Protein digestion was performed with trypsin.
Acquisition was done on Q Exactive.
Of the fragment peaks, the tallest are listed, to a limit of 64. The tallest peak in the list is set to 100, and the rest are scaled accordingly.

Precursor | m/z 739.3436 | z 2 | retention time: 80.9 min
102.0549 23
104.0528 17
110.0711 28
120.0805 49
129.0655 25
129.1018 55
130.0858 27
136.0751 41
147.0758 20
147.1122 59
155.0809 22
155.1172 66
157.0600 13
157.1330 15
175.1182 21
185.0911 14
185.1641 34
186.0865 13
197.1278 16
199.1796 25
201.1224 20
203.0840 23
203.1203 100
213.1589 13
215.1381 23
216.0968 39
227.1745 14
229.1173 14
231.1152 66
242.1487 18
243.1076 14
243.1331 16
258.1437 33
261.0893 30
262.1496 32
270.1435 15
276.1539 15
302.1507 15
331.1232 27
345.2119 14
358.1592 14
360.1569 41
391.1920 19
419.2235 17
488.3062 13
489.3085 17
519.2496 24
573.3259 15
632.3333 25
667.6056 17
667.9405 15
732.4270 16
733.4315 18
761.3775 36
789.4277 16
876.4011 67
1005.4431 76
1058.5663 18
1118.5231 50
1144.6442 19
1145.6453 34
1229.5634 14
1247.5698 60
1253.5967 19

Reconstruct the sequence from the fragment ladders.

Converting the precursor at m/z 739.3436 (2+) to neutral mass gives 1476.673 Da.

y fragments, read from the C-terminus, starting with one water and one proton (19.018):
y1 175.1182: +156.1004 = R
y2 262.1496: +87.0314 = S
y3 391.1920: +129.0424 = E
y4 519.2496: +128.0576 = Q
y5 632.3333: +113.0837 = L/I
y6 761.3775: +129.0442 = E
y7 876.4011: +115.0236 = D
y8 1005.4431: +129.0420 = E
y9 1118.5231: +113.0800 = L/I
y10 1247.5698: +129.0467 = E
Going from the last y ion to the whole peptide (MH+): 230.11 = a gap that could be E + T, or M + V

b ions: N-terminus first, starting mass one proton (1.007):
b2 231.1152: +230.1079 = a gap that could be E + T, or M + V
b3 360.1569: +129.0417 = E

The steps fix <gap 230.1079>ELEDELQESR, where a mass stands for residues that they leave open. L stands for leucine or isoleucine, which have the same mass.

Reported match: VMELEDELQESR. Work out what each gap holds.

Gap 230.1079 -> VM (230.109)
Calculated mass 1476.677 Da; observed 1476.673 Da.

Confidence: 0.99
Ion assignments: imm. E = 102.0549, imm. M = 104.0528, y1 = 175.1182, a2 = 203.1203, b2 = 231.1152, y2 = 262.1496, LED internal = 358.1592, b3 = 360.1569, y3 = 391.1920, y4 = 519.2496, y5 = 632.3333, y6 = 761.3775, y7 = 876.4011, y8 = 1005.4431, y9 = 1118.5231, y10-H2O = 1229.5634, y10 = 1247.5698